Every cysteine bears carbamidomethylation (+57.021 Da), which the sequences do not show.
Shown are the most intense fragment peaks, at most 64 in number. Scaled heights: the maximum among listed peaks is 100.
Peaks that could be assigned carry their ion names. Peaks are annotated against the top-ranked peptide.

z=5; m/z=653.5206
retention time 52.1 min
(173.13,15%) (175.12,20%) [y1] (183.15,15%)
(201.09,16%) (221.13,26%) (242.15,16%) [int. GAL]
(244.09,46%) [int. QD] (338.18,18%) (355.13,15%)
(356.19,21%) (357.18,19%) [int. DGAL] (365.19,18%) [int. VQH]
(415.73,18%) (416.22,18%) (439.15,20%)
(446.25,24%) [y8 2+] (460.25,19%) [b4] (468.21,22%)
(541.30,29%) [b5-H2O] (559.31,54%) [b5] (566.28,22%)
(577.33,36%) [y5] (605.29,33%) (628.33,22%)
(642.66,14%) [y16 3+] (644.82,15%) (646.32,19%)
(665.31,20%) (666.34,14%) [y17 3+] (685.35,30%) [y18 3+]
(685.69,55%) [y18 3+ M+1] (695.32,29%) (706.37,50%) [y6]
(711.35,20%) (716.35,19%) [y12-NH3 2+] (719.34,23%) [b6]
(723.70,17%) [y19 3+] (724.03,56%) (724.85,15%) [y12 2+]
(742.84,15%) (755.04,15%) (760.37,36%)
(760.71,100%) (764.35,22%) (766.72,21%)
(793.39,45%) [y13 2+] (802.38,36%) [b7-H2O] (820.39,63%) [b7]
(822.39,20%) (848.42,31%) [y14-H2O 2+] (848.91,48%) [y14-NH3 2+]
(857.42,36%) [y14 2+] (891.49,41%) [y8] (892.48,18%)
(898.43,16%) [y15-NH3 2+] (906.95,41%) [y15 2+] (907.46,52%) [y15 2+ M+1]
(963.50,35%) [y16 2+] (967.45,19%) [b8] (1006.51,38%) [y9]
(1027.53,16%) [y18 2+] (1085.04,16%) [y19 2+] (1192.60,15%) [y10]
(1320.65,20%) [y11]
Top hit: KTETVCTFQDGALVQHQQWDGKESTITR (99%)
Modifications: only the fixed ones
Elemental formula: C139H219N41O48S
Mass error: -0.3 ppm
Intensity explained: 61%
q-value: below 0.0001
Neutral mass: 3262.567 Da
Residues whose order the peaks leave open: K1-T4, G21-K22, S24-T27

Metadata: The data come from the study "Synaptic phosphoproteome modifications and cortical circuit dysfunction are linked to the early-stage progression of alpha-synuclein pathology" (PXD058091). In terms of species, the sample is from Mus musculus. Sample conditions: strain: C57; material: sensorimotor cortex homogenate; treatment: alpha-synuclein preformed fibrils; time: 3 months post-injection; extract: phosphopeptide enrichment (PolyMAC). Protease: trypsin. Tandem mass spectra were obtained on Orbitrap Fusion Lumos by means of HCD fragmentation.